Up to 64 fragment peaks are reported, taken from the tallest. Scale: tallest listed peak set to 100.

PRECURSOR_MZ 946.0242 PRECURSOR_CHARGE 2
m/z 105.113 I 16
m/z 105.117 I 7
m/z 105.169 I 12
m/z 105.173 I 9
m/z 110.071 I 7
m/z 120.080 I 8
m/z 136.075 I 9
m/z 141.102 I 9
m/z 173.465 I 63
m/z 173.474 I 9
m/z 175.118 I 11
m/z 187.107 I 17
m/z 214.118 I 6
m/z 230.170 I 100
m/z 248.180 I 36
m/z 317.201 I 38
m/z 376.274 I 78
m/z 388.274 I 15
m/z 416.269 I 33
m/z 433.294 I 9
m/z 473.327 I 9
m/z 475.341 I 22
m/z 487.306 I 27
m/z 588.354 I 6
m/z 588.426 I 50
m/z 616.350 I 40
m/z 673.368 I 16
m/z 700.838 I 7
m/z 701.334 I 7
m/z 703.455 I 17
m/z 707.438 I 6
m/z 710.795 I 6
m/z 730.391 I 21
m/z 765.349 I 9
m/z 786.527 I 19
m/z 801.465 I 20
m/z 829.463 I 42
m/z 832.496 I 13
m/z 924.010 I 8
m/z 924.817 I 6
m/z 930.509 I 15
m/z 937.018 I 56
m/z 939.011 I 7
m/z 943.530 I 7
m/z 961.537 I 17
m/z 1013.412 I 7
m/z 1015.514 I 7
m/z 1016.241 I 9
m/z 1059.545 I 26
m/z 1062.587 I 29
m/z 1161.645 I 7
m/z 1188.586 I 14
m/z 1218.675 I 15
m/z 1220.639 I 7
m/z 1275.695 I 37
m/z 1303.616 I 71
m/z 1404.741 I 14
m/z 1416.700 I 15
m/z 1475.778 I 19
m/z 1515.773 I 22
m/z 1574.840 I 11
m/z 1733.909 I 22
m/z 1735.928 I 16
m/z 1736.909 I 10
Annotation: y1 +K[+229.1629] at 376.274, y2 +V at 475.341, y3 +L at 588.426, y4 +D at 703.455, y5 +E at 832.496, y6 +Q[+0.9840] at 961.537, y7 +T at 1062.587, y8 +V at 1161.645, y9 +G at 1218.675, y10 +G at 1275.695, y11 +E at 1404.741, y12 +A at 1475.778, y13 +V at 1574.840, b1 +[+229.1629]-S at 317.201, b2 +V at 416.269, b3 +A at 487.306, b4 +E at 616.350, b5 +G at 673.368, b6 +G at 730.391, b7 +V at 829.463, b8 +T at 930.509, b9 +Q[+0.9840] at 1059.545, b10 +E at 1188.586, b11 +D at 1303.616, b12 +L at 1416.700, b13 +V at 1515.773, y6-H2O at 943.530, a2 at 388.274, a4 at 588.354, a7 at 801.465, precursor-H2O^2 at 937.018, int(GGV) at 214.118, whole tag at 230.170
Leading candidate: [+229.1629]-SVAEGGVTQ[+0.9840]EDLVK[+229.1629]
P(correct): 99%
Modifications: a TMT 6/10/11-plex tag on the N-terminus, deamidation on Q9 and a TMT 6/10/11-plex tag on K14
Theoretical neutral mass: 1890.0352 Da
Error: -0.7 ppm
From protein: Cytochrome b-c1 complex subunit 2, mitochondrial (CTHT_0007240, G0RYM7)
Location: 358-371
Measured neutral mass: 1890.034 Da

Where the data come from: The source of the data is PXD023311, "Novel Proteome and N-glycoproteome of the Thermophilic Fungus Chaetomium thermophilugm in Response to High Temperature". The sample was sourced from Thermochaetoides thermophila. The sample: strain: CGMCC 3.17990; material: mycelium; medium: CCM medium; time: 3 days growth; temperature: 30, 50 and 55 °C mixed in one TMT set; fraction: 3. The sample was digested using trypsin. The measurements used Q Exactive Plus as the mass spectrometer and HCD for fragmentation.